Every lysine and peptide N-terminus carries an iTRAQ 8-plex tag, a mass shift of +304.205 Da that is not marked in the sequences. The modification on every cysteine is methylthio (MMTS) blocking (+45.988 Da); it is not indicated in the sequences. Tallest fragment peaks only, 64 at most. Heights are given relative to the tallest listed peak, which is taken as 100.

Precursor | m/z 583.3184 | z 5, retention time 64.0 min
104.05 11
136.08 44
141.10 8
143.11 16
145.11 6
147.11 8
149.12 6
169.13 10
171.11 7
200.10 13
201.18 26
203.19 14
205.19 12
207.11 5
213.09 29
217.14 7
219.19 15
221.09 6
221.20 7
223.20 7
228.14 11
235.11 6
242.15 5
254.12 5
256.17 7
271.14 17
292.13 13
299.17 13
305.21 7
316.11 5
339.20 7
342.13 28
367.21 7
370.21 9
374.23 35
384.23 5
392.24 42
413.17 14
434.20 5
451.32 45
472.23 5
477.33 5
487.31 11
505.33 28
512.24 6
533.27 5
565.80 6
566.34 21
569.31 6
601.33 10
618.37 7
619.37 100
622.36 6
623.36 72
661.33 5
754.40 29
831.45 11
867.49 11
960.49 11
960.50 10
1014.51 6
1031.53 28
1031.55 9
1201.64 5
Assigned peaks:
- 451.32: y1 +K
- 566.34: y2 +D
- 623.36: y3 +G
- 754.40: y4 +M
- 867.49: y5 +L
- 392.24: b1 +S
- 505.33: b2 +I
- 619.37: b3 +N
- 831.45: b5 +PD
- 960.50: b6 +E
- 1031.53: b7 +A
- 1201.64: b9 +VA
- 487.31: b2-18
- 1014.51: b7-17
- 477.33: a2
- 171.11: internal-AV
- 200.10: internal-QA
- 213.09: internal-PD
- 242.15: internal-AVA
- 256.17: internal-AAI
- 292.13: internal-AYG
- 299.17: internal-AVQ
- 316.11: internal-DEA
- 342.13: internal-PDE
- 370.21: internal-AAVQ
- 384.23: internal-QAAI
- 413.17: internal-PDEA
- 512.24: internal-PDEAV
- 104.05: immonium M
- 136.08: immonium Y
- 305.21: cleaved tag
Candidates:
  SINPDEAVAYGAAVQAAILMGDK: firm, 99%
Formula: C114[13C]14H210N32[15N]2O40S
Error: -0.6 ppm
Bond coverage: 12 of 22
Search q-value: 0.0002
Measured neutral mass: 2911.556 Da

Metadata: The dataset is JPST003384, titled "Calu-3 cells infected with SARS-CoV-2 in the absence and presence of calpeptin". Sample from Homo sapiens. Protease for the digest: trypsin. Instrument: TripleTOF 5600.